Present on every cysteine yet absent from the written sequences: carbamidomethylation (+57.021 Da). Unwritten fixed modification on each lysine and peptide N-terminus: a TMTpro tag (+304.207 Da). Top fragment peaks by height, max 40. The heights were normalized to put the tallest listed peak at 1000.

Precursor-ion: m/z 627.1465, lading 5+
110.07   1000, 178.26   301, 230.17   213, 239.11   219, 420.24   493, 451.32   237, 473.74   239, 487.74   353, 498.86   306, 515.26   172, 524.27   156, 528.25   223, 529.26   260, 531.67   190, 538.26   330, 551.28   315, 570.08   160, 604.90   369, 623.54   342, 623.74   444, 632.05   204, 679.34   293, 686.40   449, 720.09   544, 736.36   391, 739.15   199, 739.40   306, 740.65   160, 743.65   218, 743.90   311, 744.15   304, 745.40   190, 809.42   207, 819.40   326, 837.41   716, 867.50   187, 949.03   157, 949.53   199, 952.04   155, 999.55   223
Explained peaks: 451.32: y1+ +K; 498.86: y3++ +IK; 604.90: y5++ +PD; 531.67: y8+++ +LDR; 632.05: y11+++ +TAE; 686.40: y12+++ +Y; 720.09: y13+++ +T; 420.24: b1+ +D; 551.28: b2+ +M; 679.34: b3+ +Q; 736.36: b4+ +G; 837.41: b5+ +T; 487.74: b6++ +H; 538.26: b7++ +T; 819.40: b5-H2O+; 529.26: b7-H2O++; 809.42: a5+; 623.54: precursor-H2O^5; 623.74: precursor-NH3^5; 239.11: TH internal; 110.07: imm(H)
Leading candidate: DMQGTHTYTAELDRPDIKK
Probability: 99%
Modified residues: only the fixed ones
Elemental formula: C118[13C]21H226N30[15N]6O42S
Explained intensity: 66%
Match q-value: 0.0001
From protein: Nebulette (Nebl, Q0II04)
Protein's organism: Mus musculus
Measured neutral mass: 3130.696 Da

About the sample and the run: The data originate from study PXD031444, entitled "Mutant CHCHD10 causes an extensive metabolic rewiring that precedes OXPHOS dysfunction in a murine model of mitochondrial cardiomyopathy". The sample originates from Mus musculus. Sample details: material: heart. The peptides come from proteins digested with trypsin. MS instrument: Orbitrap Fusion Lumos | fragmentation: HCD.